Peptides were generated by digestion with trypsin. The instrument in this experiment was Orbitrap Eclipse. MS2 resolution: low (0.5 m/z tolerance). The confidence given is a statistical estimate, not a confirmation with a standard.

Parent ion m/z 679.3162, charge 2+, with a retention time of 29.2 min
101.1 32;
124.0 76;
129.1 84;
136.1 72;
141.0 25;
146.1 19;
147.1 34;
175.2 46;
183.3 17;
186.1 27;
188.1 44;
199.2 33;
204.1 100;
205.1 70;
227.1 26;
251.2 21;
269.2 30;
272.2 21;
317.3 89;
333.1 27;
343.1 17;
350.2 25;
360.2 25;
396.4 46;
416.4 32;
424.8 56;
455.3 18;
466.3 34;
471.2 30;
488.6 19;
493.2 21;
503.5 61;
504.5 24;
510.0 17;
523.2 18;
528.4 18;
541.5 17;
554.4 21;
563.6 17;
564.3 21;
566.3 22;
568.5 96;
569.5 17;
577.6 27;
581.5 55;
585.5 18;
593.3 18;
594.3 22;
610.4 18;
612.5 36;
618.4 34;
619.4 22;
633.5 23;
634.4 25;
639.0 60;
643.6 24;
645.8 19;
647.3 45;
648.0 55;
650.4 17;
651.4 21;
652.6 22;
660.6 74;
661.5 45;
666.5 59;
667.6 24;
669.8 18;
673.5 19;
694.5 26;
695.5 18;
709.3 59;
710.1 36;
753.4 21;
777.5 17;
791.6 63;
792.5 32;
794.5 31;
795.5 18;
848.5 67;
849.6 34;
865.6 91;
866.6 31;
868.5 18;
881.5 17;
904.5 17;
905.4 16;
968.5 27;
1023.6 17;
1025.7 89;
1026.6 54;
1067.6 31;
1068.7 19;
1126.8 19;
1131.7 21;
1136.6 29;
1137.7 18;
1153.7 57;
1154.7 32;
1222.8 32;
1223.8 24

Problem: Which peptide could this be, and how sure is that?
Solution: GM(ox)QC(cam)AQYSVLGK
Probability correct: 99%

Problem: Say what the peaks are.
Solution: 136.1 imm(Y) | 147.1 y1 | 186.1 y2-H2O | 204.1 y2 | 317.3 y3 | 333.1 b3 | 416.4 y4 | 493.2 b4 | 503.5 y5 | 504.5 y5 iso1 | 564.3 b5 | 577.6 y10++ | 666.5 y6 | 667.6 y6 iso1 | 777.5 y7-NH3 | 794.5 y7 | 795.5 y7 iso1 | 865.6 y8 | 866.6 y8 iso1 | 1023.6 b9-H2O | 1025.7 y9 | 1026.6 y9 iso1 | 1136.6 b10-H2O or y10-NH3 | 1153.7 y10